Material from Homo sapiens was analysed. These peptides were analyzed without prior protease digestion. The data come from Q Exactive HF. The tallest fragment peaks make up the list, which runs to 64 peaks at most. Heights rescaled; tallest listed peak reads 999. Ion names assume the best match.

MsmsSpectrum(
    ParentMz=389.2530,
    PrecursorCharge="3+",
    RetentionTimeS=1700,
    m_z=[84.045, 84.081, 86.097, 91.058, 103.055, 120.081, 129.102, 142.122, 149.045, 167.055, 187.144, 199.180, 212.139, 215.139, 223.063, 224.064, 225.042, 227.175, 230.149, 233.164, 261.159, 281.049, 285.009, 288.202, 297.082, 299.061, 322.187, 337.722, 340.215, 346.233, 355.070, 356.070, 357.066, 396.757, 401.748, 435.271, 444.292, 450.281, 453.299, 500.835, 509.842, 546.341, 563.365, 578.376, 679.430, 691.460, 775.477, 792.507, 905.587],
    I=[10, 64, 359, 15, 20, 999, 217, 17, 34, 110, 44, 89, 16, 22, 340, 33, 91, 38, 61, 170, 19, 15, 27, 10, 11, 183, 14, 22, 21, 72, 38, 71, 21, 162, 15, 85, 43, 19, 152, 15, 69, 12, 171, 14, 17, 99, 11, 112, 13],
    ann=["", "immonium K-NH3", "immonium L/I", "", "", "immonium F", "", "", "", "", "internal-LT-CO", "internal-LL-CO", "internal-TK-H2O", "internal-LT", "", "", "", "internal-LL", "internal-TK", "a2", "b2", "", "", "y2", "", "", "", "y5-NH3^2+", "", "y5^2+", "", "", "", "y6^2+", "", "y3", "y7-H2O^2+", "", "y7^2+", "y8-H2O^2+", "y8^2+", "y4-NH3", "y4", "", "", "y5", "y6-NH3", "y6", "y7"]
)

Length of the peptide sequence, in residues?
It contains 9 residues.

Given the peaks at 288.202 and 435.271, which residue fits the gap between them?
The interval measures 147.069 and matches phenylalanine (F), residue mass 147.068.

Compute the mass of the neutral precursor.
Evaluating 3 × (m/z − 1.00728) gives 1164.737 Da.

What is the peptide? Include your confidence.
FLLTKKFRL (confidence 99%)

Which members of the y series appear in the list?
y2, y3, y4, y5, y6, y7 and y8.